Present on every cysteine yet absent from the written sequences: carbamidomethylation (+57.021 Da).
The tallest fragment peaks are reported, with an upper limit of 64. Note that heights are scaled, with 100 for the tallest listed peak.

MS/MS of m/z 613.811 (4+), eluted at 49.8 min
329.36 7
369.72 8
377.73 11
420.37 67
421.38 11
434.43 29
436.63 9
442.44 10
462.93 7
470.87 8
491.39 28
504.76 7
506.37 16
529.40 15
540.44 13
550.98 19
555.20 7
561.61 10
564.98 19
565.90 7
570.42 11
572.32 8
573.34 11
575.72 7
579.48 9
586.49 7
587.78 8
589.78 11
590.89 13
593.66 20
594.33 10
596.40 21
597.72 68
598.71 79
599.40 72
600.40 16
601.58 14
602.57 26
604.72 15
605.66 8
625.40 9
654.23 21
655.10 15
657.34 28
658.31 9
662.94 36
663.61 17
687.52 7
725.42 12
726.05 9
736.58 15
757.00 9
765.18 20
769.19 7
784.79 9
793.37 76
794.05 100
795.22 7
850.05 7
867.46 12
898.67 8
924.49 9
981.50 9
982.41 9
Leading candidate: MM[Oxidation]IHQPLGGFQGQASDIEIHAR, 0.60; M[Oxidation]MIHQPLGGFQGQASDIEIHAR, 0.40
Matched peaks under the best match: 625.40 (y5); 369.72 (y6++); 470.87 (y8++); 506.37 (y9++); 570.42 (y10++); 598.71 (y11++); 662.94 (y12++); 765.18 (y14++); 793.37 (y15++); 850.05 (y16++); 898.67 (y17++); 329.36 (b5++); 377.73 (b6++); 867.46 (b7); 434.43 (b7++); 924.49 (b8); 462.93 (b8++); 981.50 (b9); 564.98 (b10++); 757.00 (b14++); 491.39 (b9++ or y13+++); 529.40 (b4 or y15+++); 657.34 (b5 or b12++); 736.58 (y13++ or b20+++)

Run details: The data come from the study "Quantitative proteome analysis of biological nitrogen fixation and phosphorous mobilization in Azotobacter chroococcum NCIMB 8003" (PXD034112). Conditions of this sample: organism: Azotobacter chroococcum; strain: NCIMB 8003; material: cells. Protease used: trypsin. Acquisition: CID on Orbitrap Fusion. Fragment tolerance: 0.5 m/z.